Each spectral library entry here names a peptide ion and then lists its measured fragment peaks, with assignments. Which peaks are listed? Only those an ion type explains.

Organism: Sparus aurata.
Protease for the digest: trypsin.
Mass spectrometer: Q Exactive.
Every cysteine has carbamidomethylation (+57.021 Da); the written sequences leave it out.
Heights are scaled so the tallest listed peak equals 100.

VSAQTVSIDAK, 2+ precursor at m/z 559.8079
84.045[17%] (immonium Q-NH3)
84.081[30%] (immonium K-NH3)
86.097[100%] (immonium L/I)
88.039[13%] (immonium D)
101.071[21%] (immonium Q)
129.102[29%] (y_1-H2O)
130.086[13%] (y_1-NH3)
147.112[27%] (y_1)
159.112[14%] (a_2)
169.096[16%] (b_2-H2O)
187.107[17%] (b_2)
201.122[19%] (y_2-NH3)
218.149[16%] (y_2)
240.133[12%] (b_3-H2O)
300.154[21%] (IDA internal)
533.290[16%] (y_5)
632.359[10%] (y_6)
733.405[20%] (y_7)
Match probability: 0.99